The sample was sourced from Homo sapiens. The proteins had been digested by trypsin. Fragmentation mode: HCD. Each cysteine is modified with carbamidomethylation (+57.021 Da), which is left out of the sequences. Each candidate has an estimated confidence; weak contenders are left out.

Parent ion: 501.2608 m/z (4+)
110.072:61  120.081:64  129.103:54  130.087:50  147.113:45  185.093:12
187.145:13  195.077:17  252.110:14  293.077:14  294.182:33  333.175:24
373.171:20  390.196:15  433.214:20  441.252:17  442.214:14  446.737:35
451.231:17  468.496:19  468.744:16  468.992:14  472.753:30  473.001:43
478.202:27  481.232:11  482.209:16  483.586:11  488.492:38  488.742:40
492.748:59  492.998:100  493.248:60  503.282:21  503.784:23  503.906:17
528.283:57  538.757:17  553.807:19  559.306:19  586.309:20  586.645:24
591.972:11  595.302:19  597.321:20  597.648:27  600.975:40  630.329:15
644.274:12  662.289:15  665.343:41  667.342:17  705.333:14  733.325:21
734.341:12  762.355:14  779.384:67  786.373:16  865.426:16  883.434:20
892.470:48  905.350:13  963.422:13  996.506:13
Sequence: NPDARPSASTLLNHSFFK (almost certain, 99%)
Modifications: none | Calculated mass: 2001.0068 Da | Precursor mass error: +3.6 ppm | Matched intensity: 51% | Protein's organism: Homo sapiens | Order not shown by the fragments: A4-R5, P6-A8
Marked peaks:
| m/z | ion |
|---|---|
| 110.072 | immonium H |
| 120.081 | immonium F |
| 129.103 | y1-H2O |
| 130.087 | y1-NH3 |
| 147.113 | y1 |
| 185.093 | internal-PS |
| 195.077 | b2-NH3 |
| 252.110 | internal-NH |
| 294.182 | y2 |
| 333.175 | y5^2+ |
| 390.196 | y6^2+ |
| 441.252 | y3 |
| 446.737 | y7^2+ |
| 472.753 | y17^4+ |
| 473.001 | y17^4+ isotope |
| 483.586 | y13^3+ |
| 503.282 | y8^2+ |
| 503.784 | y8^2+ isotope |
| 528.283 | y4 |
| 553.807 | y9^2+ |
| 559.306 | y15^3+ |
| 597.321 | y10^2+ |
| 597.648 | y16^3+ |
| 665.343 | y5 |
| 762.355 | y6-NH3 |
| 779.384 | y6 |
| 892.470 | y7 |